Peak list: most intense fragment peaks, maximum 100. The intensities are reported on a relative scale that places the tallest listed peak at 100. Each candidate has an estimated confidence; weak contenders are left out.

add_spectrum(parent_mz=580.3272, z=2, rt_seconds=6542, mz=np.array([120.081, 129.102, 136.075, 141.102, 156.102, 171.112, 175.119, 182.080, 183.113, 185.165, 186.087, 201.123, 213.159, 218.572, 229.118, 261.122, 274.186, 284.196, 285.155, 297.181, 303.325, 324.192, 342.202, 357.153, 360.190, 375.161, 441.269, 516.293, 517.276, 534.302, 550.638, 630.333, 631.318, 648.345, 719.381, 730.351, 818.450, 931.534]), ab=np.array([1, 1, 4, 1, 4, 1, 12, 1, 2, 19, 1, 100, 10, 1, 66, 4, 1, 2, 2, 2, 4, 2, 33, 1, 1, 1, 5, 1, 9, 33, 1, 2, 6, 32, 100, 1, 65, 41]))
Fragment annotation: 175.119 is y1, 274.186 is y2, 534.302 is y4, 648.345 is y5, 719.381 is y6, 818.450 is y7, 931.534 is y8, 229.118 is b2, 342.202 is b3, 441.269 is b4, 516.293 is y4-H2O, 517.276 is y4-NH3, 631.318 is y5-NH3, 324.192 is b3-H2O, 201.123 is a2, 171.112 is internal VA, 185.165 is internal LV-CO, 186.087 is internal AN, 213.159 is internal LV, 261.122 is internal PY, 284.196 is internal LVA, 285.155 is internal VAN, 360.190 is internal PYV, 136.075 is imm Y
Call: DILVANPYVR
P(correct): 99%
Formula: C53H86N14O15
Matched intensity: 96%
Precursor neutral mass: 1158.640 Da
Order not fixed by the main ion series: D1-I2, P7-Y8

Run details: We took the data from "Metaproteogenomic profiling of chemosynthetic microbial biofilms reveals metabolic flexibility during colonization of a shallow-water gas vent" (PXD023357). Conditions of this sample: organism: microbial mat metagenome (Epsilon- and Gammaproteobacteria); material: filamentous microbial biofilm; setting: shallow-water marine gas vent, about 3 m depth; extract: total protein, Laemmli buffer and urea, in-gel trypsin digest; method: label-free nanoLC-MS/MS, C18, Q Exactive HF, data-dependent acquisition. Protein cleavage by trypsin.